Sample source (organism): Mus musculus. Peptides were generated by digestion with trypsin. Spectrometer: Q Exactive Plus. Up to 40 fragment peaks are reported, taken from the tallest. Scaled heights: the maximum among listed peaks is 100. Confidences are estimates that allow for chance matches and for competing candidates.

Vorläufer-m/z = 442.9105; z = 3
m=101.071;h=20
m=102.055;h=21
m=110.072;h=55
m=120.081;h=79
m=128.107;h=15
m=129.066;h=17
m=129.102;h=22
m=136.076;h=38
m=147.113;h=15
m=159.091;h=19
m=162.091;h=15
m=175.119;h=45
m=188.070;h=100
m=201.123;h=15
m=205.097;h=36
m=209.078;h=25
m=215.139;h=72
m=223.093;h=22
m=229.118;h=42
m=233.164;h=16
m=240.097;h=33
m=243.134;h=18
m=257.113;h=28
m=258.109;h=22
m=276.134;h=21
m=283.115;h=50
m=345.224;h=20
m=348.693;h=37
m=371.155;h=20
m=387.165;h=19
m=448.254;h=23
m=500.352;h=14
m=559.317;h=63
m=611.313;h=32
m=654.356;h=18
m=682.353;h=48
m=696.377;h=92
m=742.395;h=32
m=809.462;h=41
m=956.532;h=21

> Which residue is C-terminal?
Arginine, R.

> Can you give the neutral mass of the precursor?
With 1.00728 as the proton mass, (m/z − 1.00728) × 3 = 1325.710 Da.

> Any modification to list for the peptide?
No modifications to list.

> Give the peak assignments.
{"imm(Q)": 101.071, "imm(E)": 102.055, "imm(H)": 110.072, "imm(F)": 120.081, "y1": 175.119, "a2": 215.139, "internal EQ-H2O": 240.097, "b2": 243.134, "internal EQ": 258.109, "internal QF": 276.134, "y3": 345.224, "y6 2+": 348.693, "y5": 559.317, "y6": 696.377, "y7": 809.462, "y8": 956.532}

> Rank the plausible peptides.
IEQFIHDVGLR - high, 99%

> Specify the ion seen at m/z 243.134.
m/z 243.134 is assigned as b2, that is, the first 2 residues (IE), charge 1+.

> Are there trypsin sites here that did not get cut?
It has none.

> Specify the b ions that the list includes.
b2.

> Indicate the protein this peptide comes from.
Membrane-associated phosphatidylinositol transfer protein 1 (Pitpnm1, O35954), residues 206 to 216.